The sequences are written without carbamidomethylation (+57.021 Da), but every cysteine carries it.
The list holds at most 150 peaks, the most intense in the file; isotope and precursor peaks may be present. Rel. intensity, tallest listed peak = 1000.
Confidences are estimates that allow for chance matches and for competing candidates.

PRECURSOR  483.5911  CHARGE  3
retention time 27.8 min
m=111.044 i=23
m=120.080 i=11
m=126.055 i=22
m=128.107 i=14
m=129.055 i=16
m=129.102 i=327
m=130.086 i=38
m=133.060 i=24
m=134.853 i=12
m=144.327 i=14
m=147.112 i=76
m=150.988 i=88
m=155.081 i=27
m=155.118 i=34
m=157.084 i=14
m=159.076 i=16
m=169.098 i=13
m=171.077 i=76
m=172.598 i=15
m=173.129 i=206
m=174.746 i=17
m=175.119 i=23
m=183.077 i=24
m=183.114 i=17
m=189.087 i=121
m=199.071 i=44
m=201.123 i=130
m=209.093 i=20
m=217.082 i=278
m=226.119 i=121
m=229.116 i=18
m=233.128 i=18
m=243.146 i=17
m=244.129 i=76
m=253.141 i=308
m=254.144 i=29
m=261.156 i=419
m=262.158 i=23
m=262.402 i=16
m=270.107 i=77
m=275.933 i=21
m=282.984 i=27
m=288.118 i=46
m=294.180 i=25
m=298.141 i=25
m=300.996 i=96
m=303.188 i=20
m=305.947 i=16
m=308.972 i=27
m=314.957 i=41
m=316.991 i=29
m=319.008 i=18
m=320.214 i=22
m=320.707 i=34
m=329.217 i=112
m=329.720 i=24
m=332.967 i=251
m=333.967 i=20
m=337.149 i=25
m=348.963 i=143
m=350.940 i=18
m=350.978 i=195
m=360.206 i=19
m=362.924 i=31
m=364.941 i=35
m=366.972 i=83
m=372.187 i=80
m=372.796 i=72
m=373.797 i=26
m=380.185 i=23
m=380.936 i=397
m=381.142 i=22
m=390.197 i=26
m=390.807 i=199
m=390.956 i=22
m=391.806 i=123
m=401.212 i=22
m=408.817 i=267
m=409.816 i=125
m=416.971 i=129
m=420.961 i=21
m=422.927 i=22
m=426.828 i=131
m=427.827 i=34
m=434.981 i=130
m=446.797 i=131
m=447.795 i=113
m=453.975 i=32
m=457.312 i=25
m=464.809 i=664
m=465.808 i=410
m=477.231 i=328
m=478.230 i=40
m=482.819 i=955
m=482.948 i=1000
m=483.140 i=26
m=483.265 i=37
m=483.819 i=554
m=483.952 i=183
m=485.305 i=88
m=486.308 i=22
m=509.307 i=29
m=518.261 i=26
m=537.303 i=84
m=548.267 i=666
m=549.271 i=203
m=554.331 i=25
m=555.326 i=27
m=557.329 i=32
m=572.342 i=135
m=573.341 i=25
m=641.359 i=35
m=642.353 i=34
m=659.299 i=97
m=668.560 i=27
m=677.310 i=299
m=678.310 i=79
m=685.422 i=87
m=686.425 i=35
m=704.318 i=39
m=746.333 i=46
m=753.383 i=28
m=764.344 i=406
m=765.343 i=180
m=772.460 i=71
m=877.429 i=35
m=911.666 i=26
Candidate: KKDLSLSEASENK
Assignment confidence: near certain, 99%
Modifications: none
Formula: C60H105N17O24
Monoisotopic mass: 1447.7518 Da
Precursor mass error: -0.3 ppm
Bond coverage: 10 of 12
Organism: Homo sapiens
Precursor neutral mass: 1447.751 Da
Residues whose order the peaks leave open: D3-L4
Peaks accounted for:
mz,ion
129.102,b2²⁺
130.086,y1-NH3
147.112,y1
243.146,y2-H2O
244.129,y2-NH3
261.156,y2
262.158,y2 M+1
270.107,internal SEA-H2O
288.118,internal SEA
372.187,y3-H2O
390.197,y3
457.312,a4
477.231,y4
485.305,b4
486.308,b4 M+1
548.267,y5
549.271,y5 M+1
554.331,b5-H2O
572.342,b5
573.341,b5 M+1
659.299,y6-H2O
677.310,y6
678.310,y6 M+1
685.422,b6
686.425,b6 M+1
746.333,y7-H2O
764.344,y7
765.343,y7 M+1
772.460,b7
877.429,y8

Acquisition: In terms of species, the sample is from Homo sapiens. The digest was prepared with trypsin. Fragment ions were generated by HCD.